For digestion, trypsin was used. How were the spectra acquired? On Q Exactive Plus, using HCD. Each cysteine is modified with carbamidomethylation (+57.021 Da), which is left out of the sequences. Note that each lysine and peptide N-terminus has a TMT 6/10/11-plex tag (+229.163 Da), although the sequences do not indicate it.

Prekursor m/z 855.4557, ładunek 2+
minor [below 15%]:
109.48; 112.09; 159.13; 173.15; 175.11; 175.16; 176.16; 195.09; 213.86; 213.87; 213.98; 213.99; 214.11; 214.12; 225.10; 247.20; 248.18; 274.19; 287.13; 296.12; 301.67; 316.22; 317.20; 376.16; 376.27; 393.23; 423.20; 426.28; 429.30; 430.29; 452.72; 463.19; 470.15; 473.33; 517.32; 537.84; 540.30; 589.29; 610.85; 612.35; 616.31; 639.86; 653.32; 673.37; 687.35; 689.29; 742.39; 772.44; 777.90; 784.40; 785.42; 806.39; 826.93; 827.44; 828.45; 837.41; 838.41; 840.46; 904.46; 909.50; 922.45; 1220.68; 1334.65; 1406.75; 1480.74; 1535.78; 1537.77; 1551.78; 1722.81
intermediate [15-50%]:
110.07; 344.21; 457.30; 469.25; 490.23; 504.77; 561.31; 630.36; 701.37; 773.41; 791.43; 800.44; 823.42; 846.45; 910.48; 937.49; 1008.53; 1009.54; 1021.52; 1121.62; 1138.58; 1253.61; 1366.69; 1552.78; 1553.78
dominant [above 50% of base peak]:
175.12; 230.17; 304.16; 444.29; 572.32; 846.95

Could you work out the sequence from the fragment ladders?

Precursor neutral mass is 1708.897 Da (m/z 855.4557, charge state 2+).

Starting from water plus a proton (19.018), the y series reads from the C-terminus:
y1 175.12: +156.10 = R
y2 304.16: +129.04 = E
y? 490.23: +186.07 = a gap that may be W, or A + D, or E + G (this step gives no order)
y? 589.29: +99.06 = V
y? 773.41: +184.12 = a gap that may be A + L/I (this step gives no order)
y? 910.48: +137.07 = H
y? 1009.54: +99.06 = V
y? 1138.58: +129.04 = E
y? 1253.61: +115.03 = D
y? 1366.69: +113.08 = L/I
Final y -> MH+: 343.21 = N with the terminal +229.16

b ladder, read from the N-terminal end, beginning with a proton (1.007):
b1 344.21: +343.20 = N with the terminal +229.16
b2 457.30: +113.09 = L/I
b3 572.32: +115.02 = D
b4 701.37: +129.05 = E
b5 800.44: +99.07 = V
b6 937.49: +137.05 = H
b7 1008.53: +71.04 = A
b8 1121.62: +113.09 = L/I
b9 1220.68: +99.06 = V
b? 1406.75: +186.07 = a gap that may be W, or A + D, or E + G (this step gives no order)
b? 1535.78: +129.03 = E
Gap between the last b ion and the whole peptide (MH+, less water): 156.11 = R

What the steps support is NLDEVHALV{186.07}ER; they leave the rest open. Mass does not tell L from I, so L stands for either.

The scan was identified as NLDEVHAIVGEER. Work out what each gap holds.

GE weighs 186.064, for the gap of 186.07.
Peptide mass: 1708.895 Da (calculated).

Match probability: 99%
Ions assigned: 110.07: immonium H | 112.09: immonium R-NH3 | 175.12: y1 | 230.17: intact tag | 287.13: y2-NH3 | 304.16: y2 | 316.22: a1 | 344.21: b1 | 429.30: a2 | 457.30: b2 | 469.25: b6(2+) | 490.23: y4 | 504.77: b7(2+) | 561.31: b8(2+) | 572.32: b3 | 589.29: y5 | 610.85: b9(2+) | 630.36: b10-H2O(2+) | 673.37: a4 | 701.37: b4 | 772.44: a5 | 773.41: y7 | 800.44: b5 | 846.45: precursor-H2O(2+) | 846.95: precursor-NH3(2+) | 909.50: a6 | 910.48: y8 | 937.49: b6 | 1008.53: b7 | 1009.54: y9 | 1121.62: b8 | 1138.58: y10 | 1220.68: b9 | 1253.61: y11 | 1366.69: y12 | 1406.75: b11 | 1535.78: b12